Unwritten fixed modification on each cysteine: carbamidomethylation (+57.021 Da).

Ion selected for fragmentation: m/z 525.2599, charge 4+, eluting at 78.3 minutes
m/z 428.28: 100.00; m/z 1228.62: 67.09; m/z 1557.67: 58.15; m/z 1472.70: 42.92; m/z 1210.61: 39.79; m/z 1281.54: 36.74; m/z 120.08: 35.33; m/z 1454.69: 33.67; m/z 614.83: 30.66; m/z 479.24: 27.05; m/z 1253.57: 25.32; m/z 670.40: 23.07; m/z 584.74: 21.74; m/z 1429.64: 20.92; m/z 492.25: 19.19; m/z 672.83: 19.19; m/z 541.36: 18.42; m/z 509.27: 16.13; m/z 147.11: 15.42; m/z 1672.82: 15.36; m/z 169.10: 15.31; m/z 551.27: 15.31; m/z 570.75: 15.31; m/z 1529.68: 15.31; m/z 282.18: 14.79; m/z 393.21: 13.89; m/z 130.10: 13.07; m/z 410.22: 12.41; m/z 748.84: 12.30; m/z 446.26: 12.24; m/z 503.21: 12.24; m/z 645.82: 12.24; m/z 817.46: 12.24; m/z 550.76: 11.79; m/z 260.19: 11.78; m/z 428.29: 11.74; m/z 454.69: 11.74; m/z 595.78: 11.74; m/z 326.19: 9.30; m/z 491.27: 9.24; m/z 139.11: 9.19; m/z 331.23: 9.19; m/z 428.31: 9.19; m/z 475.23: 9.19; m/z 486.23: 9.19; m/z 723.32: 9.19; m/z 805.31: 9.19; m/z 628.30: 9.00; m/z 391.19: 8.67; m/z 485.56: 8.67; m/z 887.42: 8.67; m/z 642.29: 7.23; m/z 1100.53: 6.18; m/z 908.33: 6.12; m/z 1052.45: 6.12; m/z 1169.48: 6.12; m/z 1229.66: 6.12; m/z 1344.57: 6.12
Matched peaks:
y(1) +K 147.11
y(2) +L 260.19
y(3) +A 331.23
y(4) +P 428.28
y(5) +L 541.36
y(6) +E 670.40
y(7) +F 817.46
y(12) 1472.70
y(14) +TV 1672.82
y(15)^2 +T 887.42
b(11) 1281.54
b(13) +FE 1557.67
y(12)-18 1454.69
b(5)-18 509.27
imm F 120.08
Sequence: NPLTTVEDPYLFELPALK plus a calcium ion in place of two protons (+37.947 Da), site not determined, 40%; alternatively another sequence or form, 60%

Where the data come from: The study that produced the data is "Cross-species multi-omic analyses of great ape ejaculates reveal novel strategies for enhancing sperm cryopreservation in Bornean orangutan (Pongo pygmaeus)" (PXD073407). Species listed for the study: Pan troglodytes and Pongo pygmaeus. Sample details: material: sperm cells. Digest: trypsin. Measured on Orbitrap Fusion.